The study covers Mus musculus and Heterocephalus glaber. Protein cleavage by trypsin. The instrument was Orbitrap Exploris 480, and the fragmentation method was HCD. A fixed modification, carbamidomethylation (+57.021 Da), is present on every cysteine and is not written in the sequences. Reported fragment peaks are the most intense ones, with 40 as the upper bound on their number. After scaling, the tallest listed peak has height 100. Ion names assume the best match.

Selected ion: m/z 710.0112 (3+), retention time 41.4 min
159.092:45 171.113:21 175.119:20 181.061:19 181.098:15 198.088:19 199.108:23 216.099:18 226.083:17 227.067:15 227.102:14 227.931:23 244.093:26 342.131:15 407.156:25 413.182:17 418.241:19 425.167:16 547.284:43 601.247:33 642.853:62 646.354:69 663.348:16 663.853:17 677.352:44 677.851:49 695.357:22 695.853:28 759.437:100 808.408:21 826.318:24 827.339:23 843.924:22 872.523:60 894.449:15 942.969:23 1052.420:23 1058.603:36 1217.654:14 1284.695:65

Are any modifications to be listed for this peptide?
No, nothing to report.

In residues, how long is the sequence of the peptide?
Residue count: 18.

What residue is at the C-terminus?
R, that is, arginine.

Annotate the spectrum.
159.092 Imm-W, 171.113 PT-CO internal, 175.119 y1, 181.098 PT-H2O internal, 199.108 PT internal, 216.099 a2, 226.083 b2-H2O, 227.067 b2-NH3, 227.102 PE internal, 244.093 b2, 342.131 EDP internal, 413.182 PEW internal, 418.241 y3, 425.167 b4-NH3, 547.284 y4, 601.247 PTASED internal, 642.853 y10++, 646.354 y5, 759.437 y6, 808.408 y13++, 826.318 b8-H2O, 843.924 y14++, 872.523 y7, 894.449 y15++, 942.969 y16++, 1052.420 b10-H2O, 1058.603 y8, 1284.695 y10

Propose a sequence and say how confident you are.
#1 QDPTASEDPEWILVEKDR (0.99)